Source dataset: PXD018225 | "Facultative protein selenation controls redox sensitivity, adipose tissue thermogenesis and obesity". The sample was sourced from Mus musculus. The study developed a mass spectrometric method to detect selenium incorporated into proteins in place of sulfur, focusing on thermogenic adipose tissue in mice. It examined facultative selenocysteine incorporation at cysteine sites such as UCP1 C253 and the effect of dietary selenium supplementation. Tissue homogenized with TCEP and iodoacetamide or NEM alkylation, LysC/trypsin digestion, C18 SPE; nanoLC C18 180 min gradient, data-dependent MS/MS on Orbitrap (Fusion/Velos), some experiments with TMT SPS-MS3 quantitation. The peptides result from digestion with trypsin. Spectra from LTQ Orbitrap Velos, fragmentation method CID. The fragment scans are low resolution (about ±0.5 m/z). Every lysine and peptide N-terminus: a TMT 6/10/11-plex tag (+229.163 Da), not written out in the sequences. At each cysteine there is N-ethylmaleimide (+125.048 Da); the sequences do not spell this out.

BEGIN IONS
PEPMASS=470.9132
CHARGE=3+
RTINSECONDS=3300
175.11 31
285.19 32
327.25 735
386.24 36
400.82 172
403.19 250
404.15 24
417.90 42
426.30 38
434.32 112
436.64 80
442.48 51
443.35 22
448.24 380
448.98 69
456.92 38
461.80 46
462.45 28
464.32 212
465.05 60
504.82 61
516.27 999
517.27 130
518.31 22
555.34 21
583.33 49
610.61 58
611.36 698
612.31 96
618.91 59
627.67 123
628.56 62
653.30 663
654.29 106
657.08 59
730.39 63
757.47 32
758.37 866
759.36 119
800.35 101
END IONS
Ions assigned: y1 at 175.11; y4(2+) at 327.25; y2-17 at 386.24; y5(2+) at 400.82; y2 at 403.19; y2 iso1 at 404.15; b5(2+) at 448.24; b2 at 464.32; b6(2+) at 504.82; y3 at 516.27; y3 iso1 at 517.27; a3 at 583.33; b3 at 611.36; b3 iso1 at 612.31; b7(2+) at 618.91; y4 at 653.30; y4 iso1 at 654.29; b4 at 758.37; b4 iso1 at 759.36; y5 at 800.35
Proposed peptide: SFFFHLCR
Certainty: 99%
Next best: none in contention
Elemental formula: C65[13C]4H96N15[15N]O14S; Calculated mass: 1409.7117 Da; Mass error: +4.3 ppm; Bonds covered: 6 of 7; Source protein: cGMP-inhibited 3',5'-cyclic phosphodiesterase 3B (Pde3b, Q61409); Taxon: Mus musculus; Stretches of unproven order: S1-F2